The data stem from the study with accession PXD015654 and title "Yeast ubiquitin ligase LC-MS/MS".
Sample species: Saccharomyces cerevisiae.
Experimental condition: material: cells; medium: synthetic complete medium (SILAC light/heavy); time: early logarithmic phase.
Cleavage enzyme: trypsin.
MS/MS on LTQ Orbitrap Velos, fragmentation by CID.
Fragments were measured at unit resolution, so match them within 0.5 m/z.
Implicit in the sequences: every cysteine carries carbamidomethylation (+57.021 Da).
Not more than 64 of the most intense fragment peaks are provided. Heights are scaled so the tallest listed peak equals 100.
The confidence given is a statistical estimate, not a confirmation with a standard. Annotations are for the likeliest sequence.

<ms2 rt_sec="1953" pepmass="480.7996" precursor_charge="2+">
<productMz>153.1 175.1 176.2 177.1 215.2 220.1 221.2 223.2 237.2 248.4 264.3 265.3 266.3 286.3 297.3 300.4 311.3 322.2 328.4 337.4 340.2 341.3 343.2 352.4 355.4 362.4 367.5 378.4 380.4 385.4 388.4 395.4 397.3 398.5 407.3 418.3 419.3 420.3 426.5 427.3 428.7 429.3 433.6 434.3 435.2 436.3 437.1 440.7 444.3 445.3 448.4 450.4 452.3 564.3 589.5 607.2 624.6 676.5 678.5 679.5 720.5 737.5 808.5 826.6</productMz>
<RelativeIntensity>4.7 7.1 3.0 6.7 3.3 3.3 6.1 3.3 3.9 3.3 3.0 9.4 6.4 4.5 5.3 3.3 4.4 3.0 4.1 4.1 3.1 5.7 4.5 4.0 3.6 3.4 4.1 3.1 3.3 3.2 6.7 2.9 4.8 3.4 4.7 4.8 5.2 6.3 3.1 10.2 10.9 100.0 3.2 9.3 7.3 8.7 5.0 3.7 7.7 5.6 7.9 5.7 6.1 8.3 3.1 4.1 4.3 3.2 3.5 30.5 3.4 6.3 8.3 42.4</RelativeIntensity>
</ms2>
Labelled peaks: 264.3 = b(2)-H2O, 265.3 = b(2)-NH3, 337.4 = y(3), 397.3 = b(3), 564.3 = y(5), 679.5 = y(6), 720.5 = b(6)-NH3, 737.5 = b(6), 808.5 = b(7), 826.6 = y(7)
Matches:
  K(+6.02)FDVQLAK(+6.02) | confident, 99%
Modified residues: a heavy SILAC label on K1 and a heavy SILAC label on K8; Calculated mass: 959.5843 Da; Bonds covered: 6 of 7; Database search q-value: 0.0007; Protein: SEC14 cytosolic factor (SEC14, P24280); Location: 66-73; Taxon: Saccharomyces cerevisiae; Observed mass: 959.585 Da